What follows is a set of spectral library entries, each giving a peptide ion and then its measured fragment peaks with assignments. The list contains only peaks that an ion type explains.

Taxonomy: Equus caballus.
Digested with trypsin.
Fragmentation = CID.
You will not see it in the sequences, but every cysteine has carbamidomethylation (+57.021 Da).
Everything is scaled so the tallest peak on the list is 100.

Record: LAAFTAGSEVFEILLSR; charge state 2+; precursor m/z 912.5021
72.081 40 V immonium
120.079 25 F immonium
185.129 83 b2
262.150 100 y2
403.236 14 b4
486.264 16 b5-H2O
488.325 77 y4
504.283 14 b5
575.326 13 b6
614.335 34 b7-H2O
820.451 20 y15^2
877.510 99 y7
903.488 36 prec-H2O^2
903.997 57 prec-NH3^2
976.576 19 y8
1105.634 13 y9
1249.676 41 y11
1250.678 48 y11 13C
1421.761 68 y13
Estimated probability: 0.99

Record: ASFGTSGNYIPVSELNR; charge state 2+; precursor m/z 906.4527
70.065 6 P immonium
86.096 4 L/I immonium
87.054 3 N immonium
120.080 11 F immonium
159.077 3 b2
175.121 4 y1
288.136 3 b3-H2O
289.159 8 y2
306.146 4 b3
446.202 8 b5-H2O
533.233 16 b6-H2O
551.244 12 b6
590.264 10 b7-H2O
618.317 13 y5
704.290 4 b8-H2O
705.292 6 b8-NH3
717.394 4 y6
722.311 5 b8
797.418 4 y7-NH3
814.440 100 y7
827.411 3 y15^2
868.334 6 b9-NH3
870.923 4 y16^2
885.372 14 b9
897.437 14 prec-H2O^2
927.516 8 y8
980.444 22 b10-H2O
981.436 9 b10-NH3
998.453 26 b10
1090.583 6 y9
1261.642 4 y11
Estimated probability: 0.99